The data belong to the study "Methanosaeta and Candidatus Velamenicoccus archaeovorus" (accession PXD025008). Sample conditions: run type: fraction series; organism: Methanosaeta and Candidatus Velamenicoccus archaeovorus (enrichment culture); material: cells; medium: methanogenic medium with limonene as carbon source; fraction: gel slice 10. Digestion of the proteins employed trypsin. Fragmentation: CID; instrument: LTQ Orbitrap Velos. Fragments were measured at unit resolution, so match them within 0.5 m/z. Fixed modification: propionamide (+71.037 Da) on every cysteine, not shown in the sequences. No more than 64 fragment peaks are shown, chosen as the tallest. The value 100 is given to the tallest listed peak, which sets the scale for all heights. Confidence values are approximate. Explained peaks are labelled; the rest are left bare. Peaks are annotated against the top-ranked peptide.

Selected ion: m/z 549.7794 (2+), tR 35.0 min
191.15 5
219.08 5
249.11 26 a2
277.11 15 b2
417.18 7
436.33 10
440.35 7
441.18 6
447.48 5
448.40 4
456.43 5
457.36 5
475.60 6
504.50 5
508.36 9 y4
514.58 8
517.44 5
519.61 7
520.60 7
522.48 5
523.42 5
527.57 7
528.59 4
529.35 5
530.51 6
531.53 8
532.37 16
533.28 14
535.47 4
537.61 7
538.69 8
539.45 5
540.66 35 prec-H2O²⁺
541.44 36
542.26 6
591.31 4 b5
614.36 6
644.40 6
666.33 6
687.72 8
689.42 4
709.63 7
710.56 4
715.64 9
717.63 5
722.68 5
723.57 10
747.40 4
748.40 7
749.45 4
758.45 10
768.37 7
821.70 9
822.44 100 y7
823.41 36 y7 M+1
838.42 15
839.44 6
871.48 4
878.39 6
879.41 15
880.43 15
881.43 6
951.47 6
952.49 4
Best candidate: YISNLMETK
Probability correct: 0.80